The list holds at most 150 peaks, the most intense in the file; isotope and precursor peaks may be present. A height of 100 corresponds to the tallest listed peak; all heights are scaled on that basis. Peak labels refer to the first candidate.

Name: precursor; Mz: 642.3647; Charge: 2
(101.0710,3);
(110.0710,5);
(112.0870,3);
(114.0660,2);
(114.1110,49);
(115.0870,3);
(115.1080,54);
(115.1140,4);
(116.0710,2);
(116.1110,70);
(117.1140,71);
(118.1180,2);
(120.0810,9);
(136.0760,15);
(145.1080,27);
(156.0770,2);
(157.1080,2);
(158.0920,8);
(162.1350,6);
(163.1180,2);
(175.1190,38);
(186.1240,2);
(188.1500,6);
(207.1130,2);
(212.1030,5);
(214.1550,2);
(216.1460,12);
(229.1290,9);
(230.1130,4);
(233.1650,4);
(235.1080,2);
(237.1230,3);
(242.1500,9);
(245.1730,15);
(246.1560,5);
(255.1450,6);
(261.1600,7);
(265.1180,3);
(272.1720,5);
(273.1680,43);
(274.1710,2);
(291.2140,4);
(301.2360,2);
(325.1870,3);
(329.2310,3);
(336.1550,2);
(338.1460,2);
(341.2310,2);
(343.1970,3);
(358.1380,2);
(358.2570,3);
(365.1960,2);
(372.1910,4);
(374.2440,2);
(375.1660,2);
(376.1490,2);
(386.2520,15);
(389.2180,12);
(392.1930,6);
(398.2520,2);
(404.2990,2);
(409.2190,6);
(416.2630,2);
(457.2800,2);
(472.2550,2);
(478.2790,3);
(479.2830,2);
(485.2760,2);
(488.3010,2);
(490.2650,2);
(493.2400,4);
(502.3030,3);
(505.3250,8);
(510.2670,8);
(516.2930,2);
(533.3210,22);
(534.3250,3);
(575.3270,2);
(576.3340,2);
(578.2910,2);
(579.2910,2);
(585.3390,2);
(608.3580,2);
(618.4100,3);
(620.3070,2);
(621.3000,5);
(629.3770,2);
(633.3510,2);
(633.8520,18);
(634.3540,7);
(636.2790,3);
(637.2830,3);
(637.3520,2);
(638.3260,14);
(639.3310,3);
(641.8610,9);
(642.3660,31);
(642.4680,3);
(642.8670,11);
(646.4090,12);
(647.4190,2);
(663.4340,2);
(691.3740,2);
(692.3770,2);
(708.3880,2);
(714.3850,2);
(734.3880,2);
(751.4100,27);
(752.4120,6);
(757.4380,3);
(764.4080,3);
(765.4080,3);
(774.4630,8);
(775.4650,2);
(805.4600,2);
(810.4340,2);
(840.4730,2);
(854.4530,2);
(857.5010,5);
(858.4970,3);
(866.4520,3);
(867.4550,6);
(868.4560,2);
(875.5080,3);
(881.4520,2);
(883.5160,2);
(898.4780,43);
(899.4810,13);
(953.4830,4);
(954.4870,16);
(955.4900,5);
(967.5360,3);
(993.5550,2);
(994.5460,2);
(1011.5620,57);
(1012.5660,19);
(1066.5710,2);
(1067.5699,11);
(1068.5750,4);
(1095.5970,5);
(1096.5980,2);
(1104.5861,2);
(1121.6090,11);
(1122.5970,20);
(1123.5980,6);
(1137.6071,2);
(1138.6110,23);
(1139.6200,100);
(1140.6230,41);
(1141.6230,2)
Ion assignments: 101.0710 (Q immonium), 112.0870 (R-17 immonium), 114.1110 (reporter), 115.1080 (reporter), 115.1140 (reporter), 116.1110 (reporter), 117.1140 (reporter), 118.1180 (reporter+i), 120.0810 (F immonium), 136.0760 (Y immonium), 145.1080 (whole tag), 157.1080 (y(1)-18), 158.0920 (y(1)-17), 175.1190 (y(1)), 207.1130 (internal YA-28), 212.1030 (internal QT-18), 214.1550 (internal LQ-28), 229.1290 (y(2)-17), 230.1130 (internal QT), 233.1650 (internal LF-28), 235.1080 (internal YA), 237.1230 (internal TY-28), 242.1500 (internal LQ), 245.1730 (a(1)), 246.1560 (y(2)), 261.1600 (internal LF), 265.1180 (internal TY), 273.1680 (b(1)), 274.1710 (b(1)+i), 325.1870 (internal LQT-18), 336.1550 (internal TYA), 343.1970 (internal LQT), 358.2570 (a(2)), 374.2440 (internal LFL), 386.2520 (b(2)), 389.2180 (internal FLQ), 392.1930 (y(3)-17), 409.2190 (y(3)), 490.2650 (internal FLQT), 493.2400 (y(4)-17), 502.3030 (internal LFLQ), 505.3250 (a(3)), 510.2670 (y(4)), 516.2930 (b(3)-17), 533.3210 (b(3)), 534.3250 (b(3)+i), 618.4100 (a(4)), 621.3000 (y(5)-17), 629.3770 (b(4)-17), 633.8520 (p-17(2+)), 634.3540 (p-17(2+)+i), 638.3260 (y(5)), 639.3310 (y(5)+i), 642.3660 (p(2+)), 642.8670 (p(2+)+i), 646.4090 (b(4)), 734.3880 (y(6)-17), 751.4100 (y(6)), 752.4120 (y(6)+i), 757.4380 (b(5)-17), 774.4630 (b(5)), 775.4650 (b(5)+i), 857.5010 (b(6)-18), 858.4970 (b(6)-18+i), 875.5080 (b(6)), 881.4520 (y(7)-17), 898.4780 (y(7)), 899.4810 (y(7)+i), 993.5550 (y(8)-18), 1011.5620 (y(8)), 1012.5660 (y(8)+i)
Top hit: [+144.1021]-QLFLQTYAR - 99%
Formula: C57[13C]3H94N15[15N]O15
Monoisotopic mass: 1282.7156 Da
Intensity explained: 67%
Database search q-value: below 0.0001
From protein: Coatomer subunit alpha (Copa, Q8CIE6)
Protein positions: 957-965
Protein's organism: Mus musculus
Order taken from the database: none

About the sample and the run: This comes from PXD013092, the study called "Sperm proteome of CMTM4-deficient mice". Sample origin: Mus musculus. Sample details: material: sperm; itraq mix: Cmtm4 knockout and wild type. Digest: trypsin. These spectra were measured on Q Exactive.